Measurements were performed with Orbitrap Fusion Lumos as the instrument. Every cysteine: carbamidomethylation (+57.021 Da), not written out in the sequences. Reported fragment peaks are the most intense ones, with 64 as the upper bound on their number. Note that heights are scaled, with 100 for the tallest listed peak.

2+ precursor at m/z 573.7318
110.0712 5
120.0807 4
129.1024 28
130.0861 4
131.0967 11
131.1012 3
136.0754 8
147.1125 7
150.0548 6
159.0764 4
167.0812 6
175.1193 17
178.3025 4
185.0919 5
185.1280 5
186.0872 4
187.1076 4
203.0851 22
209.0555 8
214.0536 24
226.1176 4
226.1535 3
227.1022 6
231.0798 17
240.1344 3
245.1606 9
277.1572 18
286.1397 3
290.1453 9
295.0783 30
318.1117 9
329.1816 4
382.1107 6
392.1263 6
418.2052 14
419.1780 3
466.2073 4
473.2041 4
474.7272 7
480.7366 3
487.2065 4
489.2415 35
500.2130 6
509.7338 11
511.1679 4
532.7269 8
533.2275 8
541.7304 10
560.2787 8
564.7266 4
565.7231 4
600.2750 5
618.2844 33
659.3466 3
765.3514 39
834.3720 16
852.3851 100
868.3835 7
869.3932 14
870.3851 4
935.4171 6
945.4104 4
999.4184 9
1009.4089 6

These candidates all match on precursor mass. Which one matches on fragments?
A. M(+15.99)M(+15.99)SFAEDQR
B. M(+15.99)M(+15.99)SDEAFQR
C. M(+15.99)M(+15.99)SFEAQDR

The answer is C. Tally of matched b and y ions: 9 for A, 7 for B and 11 for C.

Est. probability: 99%
Ions assigned: 175.1193 y1, 290.1453 y2, 418.2052 y3, 489.2415 y4, 618.2844 y5, 765.3514 y6, 852.3851 y7, 999.4184 y8, 500.2130 y8++, 295.0783 b2, 382.1107 b3, 600.2750 y5-H2O, 834.3720 y7-H2O, 935.4171 y8-CH4SO, 231.0798 b2-CH4SO, 318.1117 b3-CH4SO, 511.1679 b4-H2O, 541.7304 prec-CH4SO++, 564.7266 prec-H2O++, 120.0807 immonium F